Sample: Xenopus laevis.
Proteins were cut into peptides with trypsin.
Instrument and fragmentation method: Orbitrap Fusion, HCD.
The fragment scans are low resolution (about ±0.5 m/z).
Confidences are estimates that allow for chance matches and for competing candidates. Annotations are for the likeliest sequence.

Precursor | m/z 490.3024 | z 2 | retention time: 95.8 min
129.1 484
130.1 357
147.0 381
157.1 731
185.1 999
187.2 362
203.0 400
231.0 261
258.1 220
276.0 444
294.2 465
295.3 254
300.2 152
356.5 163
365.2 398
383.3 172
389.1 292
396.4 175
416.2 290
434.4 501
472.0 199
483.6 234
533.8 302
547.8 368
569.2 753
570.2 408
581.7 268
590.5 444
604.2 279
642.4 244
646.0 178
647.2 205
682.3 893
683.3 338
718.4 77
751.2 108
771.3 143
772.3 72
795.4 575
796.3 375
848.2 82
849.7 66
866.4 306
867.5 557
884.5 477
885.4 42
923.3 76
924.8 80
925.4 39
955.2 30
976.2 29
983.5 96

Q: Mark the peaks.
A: 147.0 y1 | 294.2 y2 | 365.2 y3 | 569.2 y5 | 682.3 y6 | 795.4 y7 | 866.4 y8 | 185.1 b2 | 129.1 y1-H2O | 276.0 y2-H2O | 157.1 a2 | 383.3 a4 | 683.3 y6+i | 796.3 y7+i

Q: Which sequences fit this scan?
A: IALLGFAFK
Reliability: 99%
Lower-ranked matches: none

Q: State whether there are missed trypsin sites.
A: The peptide contains none.

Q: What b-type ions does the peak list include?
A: b2.